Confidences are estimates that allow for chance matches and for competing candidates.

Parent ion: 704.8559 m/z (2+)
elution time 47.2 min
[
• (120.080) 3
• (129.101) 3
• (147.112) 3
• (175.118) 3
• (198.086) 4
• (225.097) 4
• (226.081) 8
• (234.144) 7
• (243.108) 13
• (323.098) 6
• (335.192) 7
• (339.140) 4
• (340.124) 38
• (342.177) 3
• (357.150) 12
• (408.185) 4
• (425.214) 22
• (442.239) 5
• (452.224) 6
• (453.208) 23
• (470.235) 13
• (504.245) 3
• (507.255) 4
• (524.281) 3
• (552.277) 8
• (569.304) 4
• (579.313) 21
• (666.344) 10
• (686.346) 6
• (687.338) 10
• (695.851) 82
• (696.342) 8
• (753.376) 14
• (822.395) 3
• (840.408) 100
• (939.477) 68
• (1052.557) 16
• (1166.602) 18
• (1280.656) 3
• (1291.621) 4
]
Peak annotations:
y(1)	147.112
y(2)	234.144
y(3)	335.192
y(5)	579.313
y(6)	666.344
y(7)	753.376
y(8)	840.408
y(9)	939.477
y(10)	1052.557
y(11)	1166.602
y(12)	1280.656
b(2)	243.108
b(3)	357.150
b(4)	470.235
b(5)	569.304
y(1)-H2O	129.101
y(8)-H2O	822.395
b(2)-H2O	225.097
b(2)-NH3	226.081
b(3)-H2O	339.140
b(3)-NH3	340.124
b(4)-H2O	452.224
b(4)-NH3	453.208
b(5)-NH3	552.277
a(4)	442.239
precursor-H2O^2	695.851
precursor-NH3^2	696.342
int NNL	342.177
Imm-F	120.080
Top hit: QNNLVSSSPFTSK
Confidence: 0.99
Mods: none; Chemical formula: C60H97N17O22; Precursor mass error: -1.5 ppm; Intensity explained: 88%; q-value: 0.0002; Precursor neutral mass: 1407.697 Da; Stretches of unproven order: P9-F10

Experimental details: Organisms in this study: Yarrowia lipolytica and Rhodotorula toruloides. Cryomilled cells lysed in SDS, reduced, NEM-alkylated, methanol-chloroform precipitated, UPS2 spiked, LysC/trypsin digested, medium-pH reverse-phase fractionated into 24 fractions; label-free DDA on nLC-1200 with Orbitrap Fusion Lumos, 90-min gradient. Sample details: strain: IFO0880; material: cells; method: label-free data-dependent acquisition, Orbitrap Fusion Lumos. Cleavage enzyme: trypsin. Fragmentation = HCD.